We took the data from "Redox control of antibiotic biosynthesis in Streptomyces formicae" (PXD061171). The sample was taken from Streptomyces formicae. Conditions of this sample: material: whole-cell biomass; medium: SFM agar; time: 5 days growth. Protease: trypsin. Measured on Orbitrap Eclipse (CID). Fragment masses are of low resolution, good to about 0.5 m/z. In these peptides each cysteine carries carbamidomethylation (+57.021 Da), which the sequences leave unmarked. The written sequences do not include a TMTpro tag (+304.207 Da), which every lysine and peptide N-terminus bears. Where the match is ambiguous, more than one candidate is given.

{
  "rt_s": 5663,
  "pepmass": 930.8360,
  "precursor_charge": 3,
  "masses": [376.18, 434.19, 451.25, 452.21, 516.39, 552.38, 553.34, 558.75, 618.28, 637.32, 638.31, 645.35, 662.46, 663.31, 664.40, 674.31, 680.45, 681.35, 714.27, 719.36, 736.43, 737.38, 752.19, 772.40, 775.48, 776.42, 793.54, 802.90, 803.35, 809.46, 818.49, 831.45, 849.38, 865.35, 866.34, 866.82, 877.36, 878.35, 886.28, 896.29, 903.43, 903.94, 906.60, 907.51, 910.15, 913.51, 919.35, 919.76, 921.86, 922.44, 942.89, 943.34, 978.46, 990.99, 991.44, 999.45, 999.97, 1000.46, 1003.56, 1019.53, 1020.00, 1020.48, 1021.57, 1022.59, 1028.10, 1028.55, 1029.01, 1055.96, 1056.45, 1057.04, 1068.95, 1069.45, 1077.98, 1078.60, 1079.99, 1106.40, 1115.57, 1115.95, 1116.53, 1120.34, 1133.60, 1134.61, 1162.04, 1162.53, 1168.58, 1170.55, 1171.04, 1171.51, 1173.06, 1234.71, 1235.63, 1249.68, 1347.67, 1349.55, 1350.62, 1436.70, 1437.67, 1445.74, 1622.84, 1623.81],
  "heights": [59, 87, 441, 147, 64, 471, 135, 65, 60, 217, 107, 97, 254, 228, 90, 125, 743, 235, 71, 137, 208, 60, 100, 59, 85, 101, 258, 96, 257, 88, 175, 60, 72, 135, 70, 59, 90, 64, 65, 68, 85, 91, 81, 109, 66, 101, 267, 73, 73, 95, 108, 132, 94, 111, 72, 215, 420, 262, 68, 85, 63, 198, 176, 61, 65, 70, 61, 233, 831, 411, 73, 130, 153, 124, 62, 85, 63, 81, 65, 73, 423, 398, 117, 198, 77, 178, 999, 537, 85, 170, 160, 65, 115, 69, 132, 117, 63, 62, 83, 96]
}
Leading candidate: ELGDVTTLTDSSVM[+15.9949]DLIQTK
Assignment confidence: high
Modifications: oxidation on M14 | Chemical formula: C107[13C]14H206N24[15N]4O43S | Cleavages seen: 16 of 19 | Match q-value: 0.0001 | Protein's organism: Streptomyces formicae | Neutral mass: 2789.486 Da | Order not shown by the fragments: L2-D4, S12-V13
Ions assigned:
m/z 434.19: b1
m/z 451.25: y1
m/z 452.21: y1 isotope
m/z 552.38: y2
m/z 553.34: y2 isotope
m/z 680.45: y3
m/z 681.35: y3 isotope
m/z 719.36: b4
m/z 775.48: y4-18
m/z 776.42: y4-17
m/z 793.54: y4
m/z 802.90: b13-18^2
m/z 818.49: b5
m/z 906.60: y5
m/z 919.35: b6
m/z 942.89: b15^2
m/z 999.97: b16^2
m/z 1003.56: y6-18
m/z 1020.48: b7
m/z 1021.57: y6
m/z 1022.59: y6 isotope
m/z 1056.45: b17^2
m/z 1115.57: b8-18
m/z 1133.60: b8
m/z 1168.58: y7
m/z 1171.04: b19^2
m/z 1234.71: b9
m/z 1235.63: b9 isotope
m/z 1249.68: y8-18
m/z 1349.55: b10
m/z 1436.70: b11
m/z 1437.67: b11 isotope
m/z 1622.84: b13
m/z 1623.81: b13 isotope